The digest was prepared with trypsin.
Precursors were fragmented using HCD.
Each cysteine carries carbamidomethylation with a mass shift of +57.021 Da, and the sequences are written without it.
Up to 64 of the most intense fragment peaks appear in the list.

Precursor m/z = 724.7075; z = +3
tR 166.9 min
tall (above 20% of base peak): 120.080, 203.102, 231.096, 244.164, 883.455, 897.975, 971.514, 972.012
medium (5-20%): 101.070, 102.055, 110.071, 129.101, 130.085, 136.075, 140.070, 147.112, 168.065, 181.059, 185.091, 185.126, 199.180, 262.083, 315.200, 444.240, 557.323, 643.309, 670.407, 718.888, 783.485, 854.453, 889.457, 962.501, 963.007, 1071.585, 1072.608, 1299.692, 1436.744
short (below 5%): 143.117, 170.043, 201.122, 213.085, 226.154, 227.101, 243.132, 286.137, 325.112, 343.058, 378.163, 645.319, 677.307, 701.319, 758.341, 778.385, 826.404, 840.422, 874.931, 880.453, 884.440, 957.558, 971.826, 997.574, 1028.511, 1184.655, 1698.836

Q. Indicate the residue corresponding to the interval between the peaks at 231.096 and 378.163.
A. The gap equals 147.067 and corresponds to phenylalanine (F), which has a residue mass of 147.068.

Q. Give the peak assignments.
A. 147.112 (y1); 244.164 (y2); 315.200 (y3); 444.240 (y4); 557.323 (y5); 670.407 (y6); 783.485 (y7); 957.558 (y9); 1071.585 (y10); 1184.655 (y11); 1299.692 (y12); 1436.744 (y13); 718.888 (y13²⁺); 854.453 (y16²⁺); 897.975 (y17²⁺); 971.514 (y18²⁺); 231.096 (b2); 378.163 (b3); 129.101 (y1-H2O); 130.085 (y1-NH3); 226.154 (y2-H2O); 889.457 (y17-NH3²⁺); 962.501 (y18-H2O²⁺); 963.007 (y18-NH3²⁺); 213.085 (b2-H2O); 203.102 (a2); 201.122 (SL internal); 243.132 (LE internal); 102.055 (imm. E); 110.071 (imm. H); 120.080 (imm. F); 972.012 (y18²⁺ M+1)

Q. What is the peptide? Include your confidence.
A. TEFSGTIHDINSSLILEAPK (high, 99%)

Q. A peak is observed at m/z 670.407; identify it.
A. m/z 670.407 = y6; the last 6 residues (ILEAPK), charge 1+.